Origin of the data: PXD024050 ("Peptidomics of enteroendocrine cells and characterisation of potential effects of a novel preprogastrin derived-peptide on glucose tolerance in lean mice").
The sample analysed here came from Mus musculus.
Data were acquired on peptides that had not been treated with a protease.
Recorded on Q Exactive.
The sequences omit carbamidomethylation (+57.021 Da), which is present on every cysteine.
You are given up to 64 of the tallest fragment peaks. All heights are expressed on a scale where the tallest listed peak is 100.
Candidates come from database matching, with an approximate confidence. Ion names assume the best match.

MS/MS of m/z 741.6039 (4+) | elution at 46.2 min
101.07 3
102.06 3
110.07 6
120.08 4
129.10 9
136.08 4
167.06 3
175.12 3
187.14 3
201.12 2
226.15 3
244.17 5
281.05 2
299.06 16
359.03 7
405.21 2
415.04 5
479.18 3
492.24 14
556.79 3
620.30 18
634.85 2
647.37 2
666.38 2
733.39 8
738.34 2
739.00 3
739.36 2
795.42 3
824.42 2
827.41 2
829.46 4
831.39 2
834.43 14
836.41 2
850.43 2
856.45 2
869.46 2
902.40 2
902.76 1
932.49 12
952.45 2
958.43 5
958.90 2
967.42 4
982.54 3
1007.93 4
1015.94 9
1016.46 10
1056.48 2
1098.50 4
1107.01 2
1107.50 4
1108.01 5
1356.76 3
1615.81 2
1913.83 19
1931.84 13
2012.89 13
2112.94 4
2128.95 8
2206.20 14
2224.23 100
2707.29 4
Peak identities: Imm-Q at 101.07, a(1) at 102.06, Imm-H at 110.07, Imm-Y at 136.08, y(1) at 175.12, y(3) at 405.21, y(4) at 492.24, y(5) at 620.30, y(6) at 733.39, y(7) at 834.43, b(7) at 902.40, y(22)^3+ at 902.76, b(16)^2+ at 1015.94, b(17)-18^2+ at 1056.48, b(18)-18^2+ at 1107.01, b(18)-17^2+ at 1107.50, b(15)-18 at 1913.83, b(15) at 1931.84, b(16)-18 at 2012.89, b(17)-17 at 2112.94
Assignment: EQSLQCRYPTEHCIEVVTLQSTER
Confidence: probable
Molecular formula: C123H199N37O44S2
Precursor mass error: -1.6 ppm
Matched intensity: 34%
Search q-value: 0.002
Species: Mus musculus
Measured neutral mass: 2962.386 Da